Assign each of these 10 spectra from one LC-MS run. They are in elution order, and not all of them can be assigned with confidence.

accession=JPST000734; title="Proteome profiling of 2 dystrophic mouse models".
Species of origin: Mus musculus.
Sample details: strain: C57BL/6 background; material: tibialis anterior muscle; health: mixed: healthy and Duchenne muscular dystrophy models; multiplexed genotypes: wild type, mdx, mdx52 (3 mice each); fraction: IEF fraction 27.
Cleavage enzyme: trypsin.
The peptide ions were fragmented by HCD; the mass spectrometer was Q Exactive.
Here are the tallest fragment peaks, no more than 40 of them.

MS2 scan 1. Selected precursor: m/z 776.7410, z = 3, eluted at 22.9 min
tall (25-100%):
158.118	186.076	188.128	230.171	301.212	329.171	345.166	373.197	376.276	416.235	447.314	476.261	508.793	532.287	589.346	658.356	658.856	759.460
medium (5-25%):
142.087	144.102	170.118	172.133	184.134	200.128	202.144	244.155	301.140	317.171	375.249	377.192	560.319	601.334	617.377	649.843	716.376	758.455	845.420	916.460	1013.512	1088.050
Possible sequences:
#1 (tmt)-ADAGK(tmt)DANNPAEN(-nh3)GDAK(tmt) | leaning
Measured neutral mass: 2327.201 Da
Identified fragments:
* 447.31 = y2
* 230.17 = tag ion
* 508.79 = b6++
* 416.24 = b2
* 658.86 = b9++ 13C
* 376.28 = y1
* 658.36 = b9++
* 1013.51 = y8
* 601.33 = b8++
* 845.42 = y6
* 716.38 = y5
* 649.84 = b9-NH3++
* 916.46 = y7

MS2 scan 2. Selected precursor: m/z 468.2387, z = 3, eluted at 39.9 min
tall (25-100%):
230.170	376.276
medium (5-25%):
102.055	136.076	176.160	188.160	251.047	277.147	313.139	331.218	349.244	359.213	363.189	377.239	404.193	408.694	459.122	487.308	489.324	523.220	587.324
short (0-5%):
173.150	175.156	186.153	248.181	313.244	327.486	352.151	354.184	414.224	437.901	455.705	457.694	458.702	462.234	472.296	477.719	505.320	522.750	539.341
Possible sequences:
#1 (tmt)-ELDLC(cam)EK(tmt) and a calcium ion in place of two protons (+37.947 Da), position not fixed by the fragments | fairly confident
Protein match: Titin (Ttn, A2ASS6) | Residues: 30876-30882 | Measured neutral mass: 1401.694 Da
Identified fragments:
* 230.17 = tag ion
* 376.28 = y1
* 359.21 = b1
* 587.32 = b3
* 408.69 = y4++
* 331.22 = a1
* 102.06 = imm. E
* 352.15 = y3++
* 462.23 = precursor-H2O+++
* 472.30 = b2
* 457.69 = y5-NH3++
* 522.75 = y6++

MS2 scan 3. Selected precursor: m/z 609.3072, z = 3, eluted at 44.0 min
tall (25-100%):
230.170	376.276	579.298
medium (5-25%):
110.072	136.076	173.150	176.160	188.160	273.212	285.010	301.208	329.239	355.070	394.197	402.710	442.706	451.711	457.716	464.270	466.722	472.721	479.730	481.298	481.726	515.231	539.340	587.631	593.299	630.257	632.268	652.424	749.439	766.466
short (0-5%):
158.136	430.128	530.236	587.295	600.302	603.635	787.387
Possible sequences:
#1 (tmt)-AYDLQSDNLYK(tmt) + a calcium ion in place of two protons (+37.947 Da) (site open) | fairly confident
Protein match: Nebulin (Neb, A0A571BF58) | Residues: 3613-3623 | Measured neutral mass: 1824.900 Da
Identified fragments:
* 230.17 = tag ion
* 376.28 = y1
* 579.30 = b3
* 301.21 = b1
* 539.34 = y2
* 749.44 = y4-NH3
* 273.21 = a1
* 451.71 = y5-NH3++
* 464.27 = b2
* 652.42 = y3
* 136.08 = imm. Y
* 766.47 = y4
* 603.64 = precursor-NH3+++

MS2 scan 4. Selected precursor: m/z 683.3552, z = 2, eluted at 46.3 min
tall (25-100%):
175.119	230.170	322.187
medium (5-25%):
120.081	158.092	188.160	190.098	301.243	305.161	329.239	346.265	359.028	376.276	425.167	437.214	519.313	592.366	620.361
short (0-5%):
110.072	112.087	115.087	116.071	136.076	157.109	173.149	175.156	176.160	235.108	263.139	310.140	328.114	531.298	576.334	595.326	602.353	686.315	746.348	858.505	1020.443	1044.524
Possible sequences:
#1 (tmt)-VW(kyn)TPPDDFR | fairly confident
Modifications: a TMT 6/10/11-plex tag on the N-terminus and oxidation to kynurenine on W2 | Bonds covered: 6 of 8 | Protein match: Large ribosomal subunit protein uL13m (Mrpl13, Q9D1P0) | Residues: 169-177 | Measured neutral mass: 1364.696 Da | Order not fixed by the main ion series: P4-D6
Identified fragments:
* 322.19 = y2
* 230.17 = tag ion
* 175.12 = y1
* 519.31 = b2
* 620.36 = b3
* 301.24 = a1
* 329.24 = b1
* 120.08 = imm. F
* 425.17 = int. PPDD
* 305.16 = y2-NH3
* 158.09 = y1-NH3
* 437.21 = y3
* 592.37 = a3
* 746.35 = y6
* 602.35 = b3-H2O
* 310.14 = int. PPD
* 1020.44 = y8-NH3
* 1044.52 = b7
* 328.11 = int. PDD
* 112.09 = imm. R-NH3
* 157.11 = y1-H2O

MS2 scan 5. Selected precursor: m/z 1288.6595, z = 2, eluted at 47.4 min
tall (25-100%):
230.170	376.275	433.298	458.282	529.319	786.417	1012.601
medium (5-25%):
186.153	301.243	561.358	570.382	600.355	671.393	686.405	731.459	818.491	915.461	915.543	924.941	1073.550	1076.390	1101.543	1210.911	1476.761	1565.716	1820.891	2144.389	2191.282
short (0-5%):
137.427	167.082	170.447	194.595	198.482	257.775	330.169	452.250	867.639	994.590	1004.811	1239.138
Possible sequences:
#1 (tmt)-K(succ)AAADEWTTC(cam)TPPSGLQGK(tmt) | fairly confident
Modifications: a TMT 6/10/11-plex tag on the N-terminus, succinylation on K1, carbamidomethylation on C10 and a TMT 6/10/11-plex tag on K19 | Bonds covered: 14 of 18 | Protein match: Titin (Ttn, A2ASS6) | Residues: 26832-26850 | Measured neutral mass: 2575.304 Da | Order not fixed by the main ion series: T8-T11, G15-L16
Identified fragments:
* 230.17 = tag ion
* 1012.60 = y8
* 786.42 = b5
* 433.30 = y2
* 458.28 = b1
* 376.28 = y1
* 529.32 = b2
* 600.36 = b3
* 731.46 = y5
* 915.46 = b6
* 561.36 = y3
* 915.54 = y7
* 818.49 = y6
* 1073.55 = a7
* 671.39 = b4
* 1101.54 = b7
* 452.25 = int. PPSGL
* 994.59 = y8-H2O

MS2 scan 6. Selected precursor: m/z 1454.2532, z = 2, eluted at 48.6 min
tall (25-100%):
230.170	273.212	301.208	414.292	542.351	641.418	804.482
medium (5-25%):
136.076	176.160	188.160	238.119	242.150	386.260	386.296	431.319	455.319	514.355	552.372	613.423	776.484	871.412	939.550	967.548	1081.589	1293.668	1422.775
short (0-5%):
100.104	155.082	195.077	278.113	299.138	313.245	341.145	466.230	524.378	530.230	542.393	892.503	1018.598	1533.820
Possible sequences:
#1 (tmt)-AIQVYYNPDQPPK(tmt)P(ox)GMIDSATQ | tentative
#2 (tmt)-AIQVYYNPDQPPK(tmt)PGM(ox)IDSATQ | doubtful
Localization is not certain.
Measured neutral mass: 2906.492 Da
Identified fragments under the best match:
* 230.17 = tag ion
* 542.35 = b3
* 301.21 = b1
* 414.29 = b2
* 641.42 = b4
* 273.21 = a1
* 804.48 = b5
* 386.30 = a2
* 1081.59 = b7
* 613.42 = a4
* 967.55 = b6
* 514.36 = a3
* 552.37 = int. PPK(tmt)
* 136.08 = imm. Y
* 939.55 = a6
* 242.15 = int. IQ
* 776.48 = a5
* 1293.67 = b9
* 455.32 = int. PK(tmt)
* 341.15 = int. PDQ
* 530.23 = int. P(ox)GMID
* 278.11 = int. YN

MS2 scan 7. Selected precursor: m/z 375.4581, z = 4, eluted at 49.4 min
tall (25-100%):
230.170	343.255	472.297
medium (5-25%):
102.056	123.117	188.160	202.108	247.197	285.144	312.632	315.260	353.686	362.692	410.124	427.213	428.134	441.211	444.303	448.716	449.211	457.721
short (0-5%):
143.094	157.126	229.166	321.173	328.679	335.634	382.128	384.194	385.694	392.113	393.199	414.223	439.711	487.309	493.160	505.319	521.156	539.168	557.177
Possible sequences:
#1 (tmt)-LEIEELEK(tmt) with a calcium ion in place of two protons (+37.947 Da) (unlocalised) | fairly confident
Protein match: Titin (Ttn, A2ASS6) | Residues: 9512-9519 | Measured neutral mass: 1497.803 Da
Identified fragments:
* 230.17 = tag ion
* 343.26 = b1
* 472.30 = b2
* 102.06 = imm. E
* 315.26 = a1
* 444.30 = a2
* 410.12 = int. ELE(ca)
* 457.72 = y5++
* 448.72 = y5-H2O++
* 449.21 = y5-NH3++
* 392.11 = int. ELE(ca)-H2O
* 328.68 = y3++
* 539.17 = int. EELE(ca)
* 393.20 = y4++
* 384.19 = y4-H2O++

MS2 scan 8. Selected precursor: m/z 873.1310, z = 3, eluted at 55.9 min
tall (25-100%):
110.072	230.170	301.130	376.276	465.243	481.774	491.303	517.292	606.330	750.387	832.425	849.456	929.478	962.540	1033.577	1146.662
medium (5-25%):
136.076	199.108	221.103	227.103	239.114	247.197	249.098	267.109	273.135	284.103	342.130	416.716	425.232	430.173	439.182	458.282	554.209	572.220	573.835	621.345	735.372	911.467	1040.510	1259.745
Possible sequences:
#1 (tmt)-K(succ)YEVLALLYHEPPEDDK(tmt) | fairly confident
Modifications: a TMT 6/10/11-plex tag on the N-terminus, succinylation on K1 and a TMT 6/10/11-plex tag on K17 | Bonds covered: 14 of 16 | Protein match: Calsequestrin-1 (Casq1, O09165) | Residues: 63-79 | Measured neutral mass: 2616.371 Da | Order not fixed by the main ion series: Y9-E11
Identified fragments:
* 376.28 = y1
* 110.07 = imm. H
* 929.48 = y6
* 1033.58 = b6
* 849.46 = b4
* 230.17 = tag ion
* 491.30 = y2
* 465.24 = y6++
* 832.43 = y5
* 962.54 = b5
* 481.77 = b5++
* 1146.66 = b7
* 750.39 = b3
* 517.29 = b6++
* 606.33 = y3
* 301.13 = int. YH
* 136.08 = imm. Y
* 416.72 = y5++
* 425.23 = b4++
* 249.10 = int. HE-H2O
* 458.28 = b1
* 1259.75 = b8
* 735.37 = y4
* 267.11 = int. HE
* 430.17 = int. YHE
* 554.21 = int. PPEDD
* 621.35 = b2
* 273.14 = int. YH-CO
* 227.10 = int. EP
* 199.11 = int. EP-CO
* 911.47 = y6-H2O
* 239.11 = int. HE-CO
* 439.18 = int. PPED
* 1040.51 = y7-H2O
* 342.13 = int. PED
* 573.84 = b7++

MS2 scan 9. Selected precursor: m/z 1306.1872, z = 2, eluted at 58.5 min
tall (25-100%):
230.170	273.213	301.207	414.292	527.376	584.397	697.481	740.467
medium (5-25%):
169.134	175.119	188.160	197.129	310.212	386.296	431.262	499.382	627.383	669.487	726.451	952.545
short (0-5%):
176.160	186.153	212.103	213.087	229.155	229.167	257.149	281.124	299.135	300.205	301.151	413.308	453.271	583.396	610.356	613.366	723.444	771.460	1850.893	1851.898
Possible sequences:
#1 (tmt)-AILGLPNSVEEM(ox)C(cam)PDIPVLE(me)R | fairly confident
Modifications: a TMT 6/10/11-plex tag on the N-terminus, oxidation on M12, carbamidomethylation on C13 and methylation on E20 | Bonds covered: 10 of 20 | Protein match: Ryanodine receptor 1 (Ryr1, E9PZQ0) | Residues: 3229-3249 | Measured neutral mass: 2610.360 Da | Order not fixed by the main ion series: P6-C13, P14-D15, P17-V18, L19-E20
Identified fragments:
* 584.40 = b4
* 301.21 = b1
* 230.17 = tag ion
* 414.29 = b2
* 740.47 = y6
* 527.38 = b3
* 273.21 = a1
* 697.48 = b5
* 386.30 = a2
* 669.49 = a5
* 627.38 = y5
* 175.12 = y1
* 499.38 = a3
* 169.13 = int. PV-CO
* 310.21 = int. IPV
* 197.13 = int. PV
* 952.55 = y8
* 431.26 = y3
* 212.10 = int. PN
* 1851.90 = y16-CH4SO 13C
* 610.36 = y5-NH3
* 257.15 = int. LE(me)
* 1850.89 = y16-CH4SO
* 213.09 = int. PD
* 299.14 = int. PNS
* 281.12 = int. PNS-H2O
* 229.16 = int. LE(me)-CO
* 723.44 = y6-NH3
* 453.27 = int. PVLE(me)
* 301.15 = y2-NH3

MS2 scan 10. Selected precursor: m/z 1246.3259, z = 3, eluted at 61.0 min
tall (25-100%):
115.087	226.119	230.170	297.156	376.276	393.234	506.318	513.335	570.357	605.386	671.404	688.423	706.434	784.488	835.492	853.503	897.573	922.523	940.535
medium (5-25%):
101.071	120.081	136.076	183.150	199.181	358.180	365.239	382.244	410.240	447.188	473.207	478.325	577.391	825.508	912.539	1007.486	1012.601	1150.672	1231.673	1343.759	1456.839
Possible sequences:
#1 (tmt)-YLVTFSPLM(ox)DTQDDPQAIIIW(diox)DILTGHK(tmt) | leaning
#2 (tmt)-YLVTFSPLMDTQDDP(ox)QAIIIW(diox)DILTGHK(tmt) | doubtful
Localization is not certain.
Protein match: Eukaryotic translation initiation factor 3 subunit B (Eif3b, Q8JZQ9) | Residues: 376-403 | Measured neutral mass: 3735.956 Da
Identified fragments under the best match:
* 226.12 = int. PQ
* 230.17 = tag ion
* 605.39 = b3
* 376.28 = y1
* 506.32 = b2
* 940.54 = b6
* 297.16 = int. PQA
* 570.36 = y3
* 671.40 = y4
* 393.23 = b1
* 706.43 = b4
* 513.34 = y2
* 784.49 = y5
* 853.50 = b5
* 835.49 = b5-H2O
* 897.57 = y6
* 922.52 = b6-H2O
* 688.42 = b4-H2O
* 410.24 = int. PQAI
* 365.24 = a1
* 447.19 = int. IW(diox)D
* 1456.84 = y10
* 101.07 = imm. Q
* 1343.76 = y9
* 120.08 = imm. F
* 1012.60 = y7
* 473.21 = int. PLM(ox)D
* 358.18 = int. PLM(ox)
* 825.51 = a5
* 912.54 = a6
* 577.39 = a3
* 1150.67 = b8
* 478.33 = a2
* 136.08 = imm. Y